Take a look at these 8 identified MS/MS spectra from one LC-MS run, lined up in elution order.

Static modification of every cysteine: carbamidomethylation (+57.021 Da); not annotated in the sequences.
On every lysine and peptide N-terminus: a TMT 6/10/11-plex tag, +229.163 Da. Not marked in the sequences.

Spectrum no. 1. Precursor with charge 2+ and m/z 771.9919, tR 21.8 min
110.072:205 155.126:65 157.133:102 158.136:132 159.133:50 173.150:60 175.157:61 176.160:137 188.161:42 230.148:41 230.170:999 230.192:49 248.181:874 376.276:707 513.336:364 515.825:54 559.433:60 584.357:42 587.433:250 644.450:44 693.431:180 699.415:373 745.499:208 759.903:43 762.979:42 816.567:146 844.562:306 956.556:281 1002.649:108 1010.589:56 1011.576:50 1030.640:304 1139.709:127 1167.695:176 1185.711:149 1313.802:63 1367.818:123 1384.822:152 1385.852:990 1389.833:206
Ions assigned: 376.276 [y1 +K]; 513.336 [y2 +H]; 699.415 [y3 +W]; 956.556 [y6 +GTV]; 587.433 [b1 +K]; 644.450 [b2 +G]; 745.499 [b3 +T]; 844.562 [b4 +V]; 1030.640 [b5 +W]; 515.825 [b5++]; 1167.695 [b6 +H]; 584.357 [b6++]; 559.433 [a1]; 816.567 [a4]; 1002.649 [a5]; 1139.709 [a6]; 762.979 [precursor-H2O++]; 110.072 [imm(H)]; 230.170 [whole tag]
Candidates, best first: {"KGTVWHK": "almost certain, 99%"}
Modified residues: only the fixed ones
Protein: Four and a half LIM domains protein 1 (FHL1, Q13642)
Neutral mass: 1541.969 Da
Termini: one end was not made by the enzyme

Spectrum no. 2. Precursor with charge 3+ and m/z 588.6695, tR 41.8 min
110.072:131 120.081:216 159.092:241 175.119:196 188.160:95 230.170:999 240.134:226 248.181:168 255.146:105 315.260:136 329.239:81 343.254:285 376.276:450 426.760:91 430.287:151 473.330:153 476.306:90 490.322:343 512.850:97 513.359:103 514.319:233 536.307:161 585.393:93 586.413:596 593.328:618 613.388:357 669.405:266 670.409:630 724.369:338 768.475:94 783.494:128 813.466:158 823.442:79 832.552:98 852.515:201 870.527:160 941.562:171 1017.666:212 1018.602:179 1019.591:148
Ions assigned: 376.276 [y1 +K]; 536.307 [y2 +C]; 593.328 [y3 +G]; 724.369 [y4 +M]; 823.442 [y5 +V]; 514.319 [b4]; 613.388 [b5 +V]; 670.409 [b6 +G]; 783.494 [b7 +L]; 870.527 [b8 +S]; 941.562 [b9 +A]; 852.515 [b8-H2O]; 585.393 [a5]; 230.170 [whole tag]
Candidates, best first: {"GLGGVGLSAVMGCK": "almost certain, 98%"}
Modified residues: only the fixed ones
Neutral mass: 1762.987 Da
Termini: one end was not made by the enzyme

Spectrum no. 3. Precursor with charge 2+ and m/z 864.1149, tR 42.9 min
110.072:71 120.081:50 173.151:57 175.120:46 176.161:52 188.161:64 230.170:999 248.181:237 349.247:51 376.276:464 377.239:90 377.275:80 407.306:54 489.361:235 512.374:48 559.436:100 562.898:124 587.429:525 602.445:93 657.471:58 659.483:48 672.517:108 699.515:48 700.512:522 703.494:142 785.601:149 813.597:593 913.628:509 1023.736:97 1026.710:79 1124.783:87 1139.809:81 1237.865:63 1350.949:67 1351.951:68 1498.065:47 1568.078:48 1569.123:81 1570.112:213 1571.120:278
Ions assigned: 376.276 [y1 +K]; 489.361 [y2 +I]; 602.445 [y3 +I]; 703.494 [y4 +T]; 913.628 [y6 +PI]; 1026.710 [y7 +I]; 587.429 [b1 +K]; 700.512 [b2 +L]; 813.597 [b3 +I]; 1023.736 [b5 +PI]; 512.374 [b5++]; 1124.783 [b6 +T]; 562.898 [b6++]; 1237.865 [b7 +I]; 1350.949 [b8 +I]; 559.436 [a1]; 672.517 [a2]; 785.601 [a3]; 230.170 [whole tag]; 1351.951 [b8 iso1]
Candidates, best first: {"KLIPITIIK via the M+1 peak": "almost certain, 99%"}
Modified residues: only the fixed ones
Protein: Target of Nesh-SH3 (ABI3BP, Q7Z7G0)
Neutral mass: 1726.215 Da (M+1 peak)

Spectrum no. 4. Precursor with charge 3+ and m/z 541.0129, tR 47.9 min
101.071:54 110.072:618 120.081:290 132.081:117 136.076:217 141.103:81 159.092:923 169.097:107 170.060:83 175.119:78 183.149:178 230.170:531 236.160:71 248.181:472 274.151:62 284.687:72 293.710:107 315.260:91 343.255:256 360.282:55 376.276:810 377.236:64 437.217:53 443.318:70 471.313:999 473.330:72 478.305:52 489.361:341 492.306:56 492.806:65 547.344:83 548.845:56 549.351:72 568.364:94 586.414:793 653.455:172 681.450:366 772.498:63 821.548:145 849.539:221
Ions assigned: 376.276 [y1 +K]; 489.361 [y2 +I]; 586.414 [y3 +P]; 293.710 [y3++]; 772.498 [y4 +W]; 343.255 [b1 +L]; 471.313 [b2 +Q]; 568.364 [b3 +P]; 681.450 [b4 +L]; 849.539 [b6 +PA]; 315.260 [a1]; 443.318 [a2]; 653.455 [a4]; 821.548 [a6]; 141.103 [internal-PA-CO]; 169.097 [internal-PA]; 101.071 [imm(Q)]; 159.092 [imm(W)]; 230.170 [whole tag]
Candidates, best first: {"LQPLPAWPIK": "almost certain, 99%"}
Modified residues: only the fixed ones
Protein: Lysosomal Pro-X carboxypeptidase (PRCP, P42785)
Neutral mass: 1620.017 Da
Termini: one end was not made by the enzyme

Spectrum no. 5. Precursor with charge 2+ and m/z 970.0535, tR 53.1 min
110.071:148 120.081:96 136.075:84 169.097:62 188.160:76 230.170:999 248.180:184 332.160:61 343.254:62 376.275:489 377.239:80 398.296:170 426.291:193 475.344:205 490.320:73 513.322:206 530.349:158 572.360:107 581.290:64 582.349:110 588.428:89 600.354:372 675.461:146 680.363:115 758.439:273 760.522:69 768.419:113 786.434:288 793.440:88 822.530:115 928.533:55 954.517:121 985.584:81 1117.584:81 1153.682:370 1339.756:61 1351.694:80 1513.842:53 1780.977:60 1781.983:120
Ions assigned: 376.275 [y1 +K]; 475.344 [y2 +V]; 588.428 [y3 +I]; 675.461 [y4 +S]; 822.530 [y5 +F]; 985.584 [y6 +Y]; 1153.682 [y8 +PA]; 1339.756 [y9 +W]; 1513.842 [y11 +SS]; 426.291 [b2 +PV]; 513.322 [b3 +S]; 600.354 [b4 +S]; 786.434 [b5 +W]; 954.517 [b7 +PA]; 1117.584 [b8 +Y]; 1351.694 [b10 +FS]; 582.349 [b4-H2O]; 768.419 [b5-H2O]; 398.296 [a2]; 572.360 [a4]; 758.439 [a5]; 169.097 [internal-PA]; 332.160 [internal-PAY]; 120.081 [imm(F)]; 136.075 [imm(Y)]; 230.170 [whole tag]
Candidates, best first: {"PVSSWPAYFSIVK": "almost certain, 99%"}
Modified residues: only the fixed ones
Protein: Laminin subunit alpha-4 (LAMA4, Q16363)
Neutral mass: 1938.092 Da

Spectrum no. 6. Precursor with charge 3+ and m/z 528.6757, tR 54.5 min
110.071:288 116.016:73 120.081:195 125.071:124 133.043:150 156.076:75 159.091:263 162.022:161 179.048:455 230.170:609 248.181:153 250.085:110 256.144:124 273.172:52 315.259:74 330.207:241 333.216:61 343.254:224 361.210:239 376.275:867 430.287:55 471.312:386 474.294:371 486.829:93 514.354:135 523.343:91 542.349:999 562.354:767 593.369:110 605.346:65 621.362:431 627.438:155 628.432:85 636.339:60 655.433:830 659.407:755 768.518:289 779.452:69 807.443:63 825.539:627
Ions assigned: 376.275 [y1 +K]; 562.354 [y2 +W]; 659.407 [y3 +P]; 330.207 [y3++]; 343.254 [b1 +L]; 471.312 [b2 +Q]; 542.349 [b3 +A]; 655.433 [b4 +I]; 768.518 [b5 +L]; 825.539 [b6 +G]; 315.259 [a1]; 514.354 [a3]; 627.438 [a4]; 159.091 [imm(W)]; 230.170 [whole tag]
Candidates, best first: {"LQAILGVPWK via the M+1 peak": "almost certain, 99%"}
Modified residues: only the fixed ones
Protein: Angiotensinogen (AGT, P01019)
Neutral mass: 1583.005 Da (M+1 peak)

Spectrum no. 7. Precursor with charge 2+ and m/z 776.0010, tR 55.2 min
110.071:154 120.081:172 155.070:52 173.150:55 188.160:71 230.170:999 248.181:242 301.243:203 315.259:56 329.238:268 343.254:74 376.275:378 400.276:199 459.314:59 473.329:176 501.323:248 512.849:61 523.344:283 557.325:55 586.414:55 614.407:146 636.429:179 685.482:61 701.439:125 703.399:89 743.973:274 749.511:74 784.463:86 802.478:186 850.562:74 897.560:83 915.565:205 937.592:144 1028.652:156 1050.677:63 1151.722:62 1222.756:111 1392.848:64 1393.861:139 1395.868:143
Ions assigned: 376.275 [y1 +K]; 523.344 [y2 +F]; 636.429 [y3 +L]; 749.511 [y4 +L]; 850.562 [y5 +T]; 937.592 [y6 +S]; 1050.677 [y7 +L]; 1151.722 [y8 +T]; 1222.756 [y9 +A]; 329.238 [b1 +V]; 400.276 [b2 +A]; 501.323 [b3 +T]; 614.407 [b4 +L]; 701.439 [b5 +S]; 915.565 [b7 +TL]; 1028.652 [b8 +L]; 897.560 [b7-H2O]; 301.243 [a1]; 473.329 [a3]; 586.414 [a4]; 120.081 [imm(F)]; 230.170 [whole tag]
Candidates, best first: {"VATLSTLLFK": "almost certain, 99%"}
Modified residues: only the fixed ones
Protein: V-set and immunoglobulin domain-containing protein 4 (VSIG4, Q9Y279)
Neutral mass: 1549.987 Da

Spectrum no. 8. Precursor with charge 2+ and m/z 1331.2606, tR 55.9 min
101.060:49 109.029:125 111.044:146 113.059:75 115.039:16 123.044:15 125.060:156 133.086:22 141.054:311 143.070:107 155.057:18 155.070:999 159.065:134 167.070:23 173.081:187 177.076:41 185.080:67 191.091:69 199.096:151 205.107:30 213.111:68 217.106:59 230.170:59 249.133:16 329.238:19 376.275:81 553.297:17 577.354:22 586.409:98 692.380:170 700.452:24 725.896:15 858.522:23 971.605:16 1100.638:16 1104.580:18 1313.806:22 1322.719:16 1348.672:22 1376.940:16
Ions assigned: 376.275 [y1 +K]; 586.409 [y3 +PL]; 700.452 [y4 +N]; 858.522 [y6 +GT]; 971.605 [y7 +L]; 1100.638 [y8 +E]; 329.238 [b1 +V]; 577.354 [b3 +TF]; 692.380 [b4 +N(deam)]; 1104.580 [b8]; 230.170 [whole tag]
Candidates, best first: {"VTFN(deam)GLNQMIVIELGTNPLK via the M+1 peak": "highly likely, 90%"}
Modified residues: deamidation on N4
Protein: Decorin (DCN, P07585)
Neutral mass: 2660.507 Da (M+1 peak)

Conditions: The sample was sourced from Homo sapiens. Synovial tissue lysed in SDT buffer (SDS, Tris, DTT), trypsin digestion, TMT labelling, high pH reversed-phase fractionation into fractions, LC-MS/MS on Q Exactive. Recorded for this sample: run type: fraction series; material: synovial tissue; mixed groups: rheumatoid arthritis pools and osteoarthritis pools; extract: high pH reversed-phase peptide fraction. Protein digestion was performed with trypsin. The instrument in this experiment was Q Exactive; ions were fragmented by HCD.